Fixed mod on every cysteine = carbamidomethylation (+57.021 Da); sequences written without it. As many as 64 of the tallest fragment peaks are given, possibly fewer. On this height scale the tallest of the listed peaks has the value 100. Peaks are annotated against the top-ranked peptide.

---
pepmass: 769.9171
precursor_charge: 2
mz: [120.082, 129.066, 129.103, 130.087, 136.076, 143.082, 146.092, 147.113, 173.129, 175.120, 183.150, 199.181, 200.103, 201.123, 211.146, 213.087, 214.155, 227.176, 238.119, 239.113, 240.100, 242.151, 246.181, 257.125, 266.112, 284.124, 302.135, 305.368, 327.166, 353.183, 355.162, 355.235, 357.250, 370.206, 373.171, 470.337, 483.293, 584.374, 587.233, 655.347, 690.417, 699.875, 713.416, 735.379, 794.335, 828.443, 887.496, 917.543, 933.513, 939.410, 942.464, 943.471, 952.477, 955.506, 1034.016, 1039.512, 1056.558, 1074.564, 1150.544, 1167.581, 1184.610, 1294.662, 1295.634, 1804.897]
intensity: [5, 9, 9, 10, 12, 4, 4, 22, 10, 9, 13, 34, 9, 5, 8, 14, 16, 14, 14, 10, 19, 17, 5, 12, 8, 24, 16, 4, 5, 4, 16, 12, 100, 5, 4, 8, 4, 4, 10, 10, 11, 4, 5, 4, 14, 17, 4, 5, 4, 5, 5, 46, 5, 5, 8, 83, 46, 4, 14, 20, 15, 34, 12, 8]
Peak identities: 357.250 (y3+) | 1039.512 (y9-NH3+) | 1056.558 (y9+) | 943.471 (y8+) | 1294.662 (y11-H2O+) | 199.181 (a2+) | 147.113 (y1+) | 1167.581 (y10-NH3+) | 242.151 (internal LQ) | 828.443 (y7+) | 214.155 (internal LQ-CO) | 1184.610 (y10+) | 227.176 (b2+) | 183.150 (internal IP-CO) | 1295.634 (y11-NH3+) | 257.125 (internal QQ) | 355.235 (b3+) | 130.087 (y1-NH3+) | 129.103 (y1-H2O+) | 470.337 (y4+) | 211.146 (internal IP) | 370.206 (internal LQQ) | 713.416 (y6+) | 483.293 (b4+) | 584.374 (y5+)
Proposed sequence: LLQQLDDENIPIK (0.90)
Mods: none; Molecular formula: C68H115N17O23; Calculated mass: 1537.8352 Da; Matched intensity: 63%; Precursor neutral mass: 1537.820 Da

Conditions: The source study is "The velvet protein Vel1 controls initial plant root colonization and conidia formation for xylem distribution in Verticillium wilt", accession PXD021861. This one is from Verticillium dahliae JR2. Sample conditions: strain: JR2; material: mycelium; medium: potato dextrose medium; time: 72 h growth; extract: GFP-Trap affinity pull-down. The protein sample was treated with trypsin for digestion. Analysis was carried out on Q Exactive HF. Peaks come from MaxQuant's processed lists, in which most multiply charged fragments are given as 1+.